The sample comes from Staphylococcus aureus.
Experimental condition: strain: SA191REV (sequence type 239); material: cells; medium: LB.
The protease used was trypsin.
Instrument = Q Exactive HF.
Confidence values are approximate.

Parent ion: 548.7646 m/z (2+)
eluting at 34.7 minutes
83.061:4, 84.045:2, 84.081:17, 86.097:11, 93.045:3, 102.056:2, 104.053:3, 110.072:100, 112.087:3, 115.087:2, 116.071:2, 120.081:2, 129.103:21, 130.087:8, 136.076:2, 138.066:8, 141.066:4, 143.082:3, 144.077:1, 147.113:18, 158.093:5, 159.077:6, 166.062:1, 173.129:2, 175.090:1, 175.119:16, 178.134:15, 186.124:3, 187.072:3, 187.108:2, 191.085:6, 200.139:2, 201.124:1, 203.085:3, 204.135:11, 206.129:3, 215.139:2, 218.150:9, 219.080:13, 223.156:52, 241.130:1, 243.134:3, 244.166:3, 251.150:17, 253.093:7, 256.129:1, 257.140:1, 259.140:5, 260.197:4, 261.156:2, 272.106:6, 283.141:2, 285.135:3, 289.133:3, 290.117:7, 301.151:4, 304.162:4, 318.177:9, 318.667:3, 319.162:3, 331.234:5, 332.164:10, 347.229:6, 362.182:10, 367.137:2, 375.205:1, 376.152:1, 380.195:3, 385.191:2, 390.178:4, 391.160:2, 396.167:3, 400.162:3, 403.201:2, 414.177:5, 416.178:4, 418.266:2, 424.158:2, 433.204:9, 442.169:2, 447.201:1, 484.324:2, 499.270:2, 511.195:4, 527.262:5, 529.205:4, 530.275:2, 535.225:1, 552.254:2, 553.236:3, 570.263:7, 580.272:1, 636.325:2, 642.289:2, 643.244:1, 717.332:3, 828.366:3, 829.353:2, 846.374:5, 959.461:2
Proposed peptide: HIEFHDNGK - 0.99
Modified residues: none; Elemental formula: C48H69N15O15; Bonds covered: 8 of 8; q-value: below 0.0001; Protein match: Uncharacterized protein SAV1921 (SAV1921, Q99SW6); Location: 194-202; Measured neutral mass: 1095.515 Da; Stretches of unproven order: none
Marked peaks: 147.113: y1; 204.135: y2; 318.177: y3; 433.204: y4; 570.263: y5; 717.332: y6; 846.374: y7; 959.461: y8; 251.150: b2; 380.195: b3; 527.262: b4; 390.178: b6^2+; 447.201: b7^2+; 129.103: y1-H2O; 130.087: y1-NH3; 186.124: y2-H2O; 187.108: y2-NH3; 301.151: y3-NH3; 416.178: y4-NH3; 552.254: y5-H2O; 553.236: y5-NH3; 828.366: y7-H2O; 829.353: y7-NH3; 362.182: b3-H2O; 223.156: a2; 499.270: a4; 215.139: int IE-CO; 243.134: int IE; 253.093: int HD; 257.140: int FH-CO; 285.135: int FH; 367.137: int HDN; 396.167: int EFH-H2O; 400.162: int FHD; 414.177: int EFH; 424.158: int HDNG; 529.205: int EFHD; 84.045: imm. E-H2O; 84.081: imm. K-NH3; 86.097: imm. L/I; 102.056: imm. E; 110.072: imm. H; 120.081: imm. F